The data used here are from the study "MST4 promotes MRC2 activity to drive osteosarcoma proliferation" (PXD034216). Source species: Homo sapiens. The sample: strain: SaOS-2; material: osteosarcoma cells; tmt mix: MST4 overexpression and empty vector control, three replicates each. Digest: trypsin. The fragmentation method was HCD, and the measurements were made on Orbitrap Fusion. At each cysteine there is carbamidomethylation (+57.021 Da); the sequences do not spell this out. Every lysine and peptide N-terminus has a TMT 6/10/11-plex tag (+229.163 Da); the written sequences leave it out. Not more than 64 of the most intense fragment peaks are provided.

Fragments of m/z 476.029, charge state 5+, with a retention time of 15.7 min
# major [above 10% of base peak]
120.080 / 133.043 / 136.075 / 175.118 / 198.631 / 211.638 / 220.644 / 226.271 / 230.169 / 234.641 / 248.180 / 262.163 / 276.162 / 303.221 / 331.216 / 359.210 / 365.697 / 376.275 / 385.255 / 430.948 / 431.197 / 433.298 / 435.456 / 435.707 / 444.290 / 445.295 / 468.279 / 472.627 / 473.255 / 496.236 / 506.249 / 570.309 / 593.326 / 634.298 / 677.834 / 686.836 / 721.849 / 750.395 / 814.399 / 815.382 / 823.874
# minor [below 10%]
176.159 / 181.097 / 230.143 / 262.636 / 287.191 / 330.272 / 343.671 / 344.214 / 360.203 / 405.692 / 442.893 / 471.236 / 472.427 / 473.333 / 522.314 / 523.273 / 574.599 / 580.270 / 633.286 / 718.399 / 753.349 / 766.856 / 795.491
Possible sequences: {"THTEERPYECNHCGK": "near certain"}
Protein: Zinc finger protein 8 (ZNF8, P17098)
What each peak is:
ion	m/z
y1	376.275
y2	433.298
y3	593.326
y4 2+	365.697
b1	331.216
b2	468.279
b2 2+	234.641
b9 2+	686.836
b10 2+	766.856
b11 2+	823.874
b3-H2O 2+	276.162
b9-H2O 2+	677.834
a1	303.221
prec-H2O 5+	472.427
prec-NH3 5+	472.627
Imm-C(cam)	133.043
Imm-Y	136.075
whole tag	230.169